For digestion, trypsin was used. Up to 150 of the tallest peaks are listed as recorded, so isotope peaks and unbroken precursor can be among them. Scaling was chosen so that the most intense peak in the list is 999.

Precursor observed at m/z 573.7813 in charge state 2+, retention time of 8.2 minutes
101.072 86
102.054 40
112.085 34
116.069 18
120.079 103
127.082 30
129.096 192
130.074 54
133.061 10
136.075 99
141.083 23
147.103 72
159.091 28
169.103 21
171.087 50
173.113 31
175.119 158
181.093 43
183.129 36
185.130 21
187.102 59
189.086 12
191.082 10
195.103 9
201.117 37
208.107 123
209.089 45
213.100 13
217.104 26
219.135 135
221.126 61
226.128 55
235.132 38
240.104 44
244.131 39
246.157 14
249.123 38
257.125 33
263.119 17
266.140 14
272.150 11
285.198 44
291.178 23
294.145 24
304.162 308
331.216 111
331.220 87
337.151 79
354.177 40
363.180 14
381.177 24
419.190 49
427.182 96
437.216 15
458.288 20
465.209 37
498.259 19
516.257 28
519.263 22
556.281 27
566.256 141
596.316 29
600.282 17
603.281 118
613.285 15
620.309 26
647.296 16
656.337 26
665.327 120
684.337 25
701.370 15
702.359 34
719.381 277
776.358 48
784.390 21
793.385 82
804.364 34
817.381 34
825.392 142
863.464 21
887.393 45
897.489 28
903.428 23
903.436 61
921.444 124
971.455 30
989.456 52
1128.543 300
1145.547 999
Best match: QPQQVFDER, 99%
PTMs: none | Elemental formula: C49H75N15O17 | Calculated mass: 1145.5465 Da | Precursor error: +1.3 ppm | Cleavages seen: 7 of 8 | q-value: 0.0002 | Observed mass: 1145.548 Da | Stretches of unproven order: Q1-P2
Annotated peaks: 175.119: y_1 | 304.162: y_2 | 419.190: y_3 | 566.256: y_4 | 665.327: y_5 | 793.385: y_6 | 921.444: y_7 | 354.177: b_3 | 776.358: y_6-NH3 | 903.428: y_7-H2O | 208.107: b_2-H2O | 209.089: b_2-NH3 | 337.151: b_3-NH3 | 465.209: b_4-NH3 | 825.392: b_7-H2O | 101.072: a_1 | 102.054: imm E | 120.079: imm F